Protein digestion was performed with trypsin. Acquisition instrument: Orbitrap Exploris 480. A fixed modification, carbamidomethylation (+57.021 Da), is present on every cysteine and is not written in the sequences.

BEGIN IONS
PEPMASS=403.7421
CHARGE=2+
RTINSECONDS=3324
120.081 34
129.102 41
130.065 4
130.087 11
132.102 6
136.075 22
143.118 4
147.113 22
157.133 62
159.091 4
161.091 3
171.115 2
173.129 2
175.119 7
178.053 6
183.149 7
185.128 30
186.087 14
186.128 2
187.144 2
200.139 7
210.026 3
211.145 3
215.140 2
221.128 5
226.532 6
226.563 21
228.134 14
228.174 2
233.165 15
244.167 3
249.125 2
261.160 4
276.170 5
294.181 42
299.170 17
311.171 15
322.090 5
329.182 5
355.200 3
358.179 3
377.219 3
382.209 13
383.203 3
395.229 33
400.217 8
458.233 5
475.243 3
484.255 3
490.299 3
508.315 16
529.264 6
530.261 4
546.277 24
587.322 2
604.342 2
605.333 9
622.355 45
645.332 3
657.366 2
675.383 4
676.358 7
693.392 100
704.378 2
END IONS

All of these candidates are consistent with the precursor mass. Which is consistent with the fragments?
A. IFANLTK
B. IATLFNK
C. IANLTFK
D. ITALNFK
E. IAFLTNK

Choice C, IANLTFK.

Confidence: 99%
Ions assigned: 120.081 = imm F, 129.102 = y1-H2O, 130.087 = y1-NH3, 147.113 = y1, 157.133 = a2, 185.128 = b2, 186.087 = int(AN), 187.144 = int(LT-CO), 200.139 = int(NL-CO), 215.140 = int(LT), 221.128 = int(TF-CO), 228.134 = int(NL), 249.125 = int(TF), 276.170 = y2-H2O, 294.181 = y2, 299.170 = b3, 311.171 = int(NLT-H2O), 329.182 = int(NLT), 377.219 = y3-H2O, 395.229 = y3, 400.217 = int(ANLT), 490.299 = y4-H2O, 508.315 = y4, 604.342 = y5-H2O, 605.333 = y5-NH3, 622.355 = y5, 675.383 = y6-H2O, 693.392 = y6